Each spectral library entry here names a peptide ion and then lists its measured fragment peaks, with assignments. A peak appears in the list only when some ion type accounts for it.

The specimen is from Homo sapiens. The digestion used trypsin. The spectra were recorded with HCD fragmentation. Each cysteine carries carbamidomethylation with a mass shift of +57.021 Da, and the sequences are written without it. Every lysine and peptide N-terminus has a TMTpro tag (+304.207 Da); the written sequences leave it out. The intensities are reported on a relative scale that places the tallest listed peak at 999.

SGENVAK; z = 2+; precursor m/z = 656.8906
301.114 | 37 = internal-GEN
305.215 | 328 = cleaved tag
364.253 | 67 = a1+
392.248 | 324 = b1+
449.268 | 123 = b2+
451.321 | 813 = y1+
522.358 | 780 = y2+
550.316 | 111 = a3+
578.311 | 422 = b3+
621.427 | 241 = y3+
647.886 | 124 = p-H2O++
648.379 | 137 = p-NH3++
664.357 | 94 = a4+
692.355 | 979 = b4+
718.445 | 41 = y4-NH3+
735.470 | 306 = y4+
763.428 | 410 = a5+
791.423 | 999 = b5+
834.468 | 67 = a6+
862.460 | 769 = b6+
864.517 | 70 = y5+
921.537 | 313 = y6+
Assignment confidence: very high, 99%

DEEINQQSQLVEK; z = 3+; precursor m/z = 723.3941
198.087 | 55 = internal-QS-H2O
216.097 | 143 = internal-QS
228.134 | 44 = internal-IN
243.108 | 158 = internal-NQ
257.124 | 63 = internal-QQ
305.215 | 70 = cleaved tag
326.145 | 82 = internal-QQS-H2O
329.181 | 47 = internal-SQL
344.156 | 45 = internal-QQS
371.167 | 54 = internal-NQQ
420.242 | 129 = b1+
451.321 | 420 = y1+
549.284 | 169 = b2+
562.352 | 101 = y2-H2O+
580.363 | 740 = y2+
650.333 | 104 = a3+
660.315 | 55 = b3-H2O+
678.327 | 999 = b3+
679.431 | 529 = y3+
763.415 | 118 = a4+
773.400 | 93 = b4-H2O+
791.410 | 760 = b4+
792.515 | 253 = y4+
877.457 | 52 = a5+
903.552 | 35 = y5-NH3+
905.453 | 434 = b5+
920.577 | 53 = y5+
1005.521 | 40 = a6+
1007.604 | 88 = y6+
1033.510 | 232 = b6+
1161.569 | 73 = b7+
1230.594 | 32 = b8-H2O+
Assignment confidence: very high, 99%

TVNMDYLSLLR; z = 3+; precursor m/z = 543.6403
136.075 | 999 = immonium Y
158.092 | 66 = y1-NH3+
173.128 | 84 = internal-LS-CO
175.119 | 347 = y1+
201.123 | 95 = internal-LS
218.096 | 30 = internal-NM-CO
246.090 | 44 = internal-NM
247.075 | 78 = internal-MD
249.160 | 64 = internal-YL-CO
251.103 | 85 = internal-DY-CO
271.176 | 172 = y2-NH3+
277.155 | 36 = internal-YL
279.097 | 37 = internal-DY
288.203 | 92 = y2+
296.197 | 45 = internal-LSL-H2O
305.215 | 57 = cleaved tag
314.207 | 36 = internal-LSL
346.176 | 36 = internal-YLS-H2O
361.118 | 25 = internal-NMD
364.187 | 31 = internal-YLS
378.268 | 47 = a1+
384.260 | 34 = y3-NH3+
401.287 | 110 = y3+
406.263 | 468 = b1+
471.292 | 36 = y4-NH3+
477.337 | 63 = a2+
487.321 | 57 = b2-H2O+
488.319 | 785 = y4+
505.332 | 381 = b2+
583.392 | 37 = y5-H2O+
591.379 | 76 = a3+
601.403 | 530 = y5+
619.374 | 859 = b3+
722.419 | 24 = a4+
750.415 | 63 = b4+
764.465 | 466 = y6+
848.415 | 129 = b5-NH3+
861.481 | 45 = y7-H2O+
865.442 | 489 = b5+
879.492 | 302 = y7+
1010.532 | 64 = y8+
1028.506 | 36 = b6+
Assignment confidence: very high, 99%

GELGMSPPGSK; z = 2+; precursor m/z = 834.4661
305.215 | 315 = cleaved tag
362.236 | 62 = b1+
451.321 | 335 = y1+
463.287 | 60 = a2+
491.279 | 261 = b2+
538.353 | 73 = y2+
576.368 | 65 = a3+
595.374 | 103 = y3+
604.363 | 143 = b3+
661.384 | 233 = b4+
692.426 | 317 = y4+
764.431 | 117 = a5+
771.468 | 46 = y5-H2O+
789.478 | 999 = y5+
792.424 | 270 = b5+
851.462 | 99 = a6+
861.445 | 112 = b6-H2O+
876.511 | 180 = y6+
879.455 | 402 = b6+
1064.570 | 81 = y8+
1177.658 | 37 = y9+
Assignment confidence: very high, 99%